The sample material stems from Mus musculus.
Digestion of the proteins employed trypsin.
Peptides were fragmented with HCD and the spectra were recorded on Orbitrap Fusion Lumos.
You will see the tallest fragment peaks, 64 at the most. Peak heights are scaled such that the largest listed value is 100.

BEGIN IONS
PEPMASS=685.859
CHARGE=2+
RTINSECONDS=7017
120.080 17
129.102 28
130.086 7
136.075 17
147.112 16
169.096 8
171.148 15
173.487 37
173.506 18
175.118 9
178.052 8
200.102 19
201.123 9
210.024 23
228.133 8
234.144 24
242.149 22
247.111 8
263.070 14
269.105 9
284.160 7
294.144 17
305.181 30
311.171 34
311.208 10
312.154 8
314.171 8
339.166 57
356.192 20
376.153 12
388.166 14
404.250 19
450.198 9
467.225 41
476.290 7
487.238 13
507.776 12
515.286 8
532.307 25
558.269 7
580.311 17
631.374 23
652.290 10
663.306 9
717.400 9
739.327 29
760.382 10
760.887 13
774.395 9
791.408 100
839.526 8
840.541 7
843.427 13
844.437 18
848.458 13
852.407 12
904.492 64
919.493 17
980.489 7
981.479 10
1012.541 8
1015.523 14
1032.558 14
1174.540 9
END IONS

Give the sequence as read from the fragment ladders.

The precursor, m/z 685.859 with charge state 2+, has neutral mass 1369.703 Da.

Here is the y series, read from the C-terminus and starting from water plus a proton (19.018):
y1 147.112: +128.094 = K
y2 234.144: +87.032 = S
y3 305.181: +71.037 = A
y4 404.250: +99.069 = V
y5 532.307: +128.057 = Q
y6 631.374: +99.067 = V
y7 791.408: +160.034 = C(+57.02)
y8 904.492: +113.084 = L/I
y9 1032.558: +128.066 = Q
What remains between the final y ion and the whole peptide (MH+)? 338.15 = a stretch of undetermined residues

For the b series, read from the N-terminus and start from a proton (1.007):
b ion 339.166: +338.159 = a stretch of undetermined residues
b ion 467.225: +128.059 = Q
b ion 580.311: +113.086 = L/I

These steps get as far as [338.159]QLC(cam)VQVASK, leaving the gaps open. Leu and Ile weigh the same, so both are written L.

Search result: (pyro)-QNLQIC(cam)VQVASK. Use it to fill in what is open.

338.159: (pyro)-QNL, 338.159 by calculation
Calculated mass 1369.702 Da; observed 1369.703 Da.

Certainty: high
What each peak is:
147.11: y1 +K
234.14: y2 +S
305.18: y3 +A
404.25: y4 +V
532.31: y5 +Q
631.37: y6 +V
791.41: y7 +C(cam)
904.49: y8 +I
1032.56: y9 +Q
339.17: b3 +(pyro)-QNL
467.23: b4 +Q
580.31: b5 +I
129.10: y1-H2O
130.09: y1-NH3
515.29: y5-NH3
1015.52: y9-NH3
507.78: y9-H2O++
450.20: b4-NH3
311.17: a3
228.13: internal NL
242.15: internal LQ
356.19: internal NLQ
388.17: internal C(cam)VQ